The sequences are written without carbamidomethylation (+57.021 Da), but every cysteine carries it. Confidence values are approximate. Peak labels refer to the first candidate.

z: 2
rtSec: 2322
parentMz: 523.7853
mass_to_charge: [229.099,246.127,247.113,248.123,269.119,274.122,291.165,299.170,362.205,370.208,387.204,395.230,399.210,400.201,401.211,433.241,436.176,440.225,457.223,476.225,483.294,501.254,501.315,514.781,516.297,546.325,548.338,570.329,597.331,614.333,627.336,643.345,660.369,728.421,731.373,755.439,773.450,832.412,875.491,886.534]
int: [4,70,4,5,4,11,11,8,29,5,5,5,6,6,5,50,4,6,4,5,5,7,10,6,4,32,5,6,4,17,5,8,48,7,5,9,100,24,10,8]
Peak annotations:
y3+ +SGK 291.165
y4+ +A 362.205
y5+ +A 433.241
y6+ +I 546.325
y7+ +N 660.369
y8+ +L 773.450
y9+ +I 886.534
b2+ +CI 274.122
b3+ +L 387.204
b4+ +N 501.254
b5+ +I 614.333
y7-NH3+ 643.345
y8-H2O+ 755.439
a2+ 246.127
prec-H2O++ 514.781
internal NIA 299.170
internal NIAA 370.208
First choice: CILNIAASGK
Confidence in the match: toss-up, 50%
Not ruled out: CLLNIAASGK (toss-up, 50%)
These differ only by I and L, which have the same mass.
Neutral mass: 1045.556 Da

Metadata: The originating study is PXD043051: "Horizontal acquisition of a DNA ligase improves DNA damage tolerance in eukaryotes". Taxon: Adineta vaga. Sample conditions: material: whole animal soluble protein extract. Protein digestion was performed with trypsin. The experiment used timsTOF Pro as its mass spectrometer.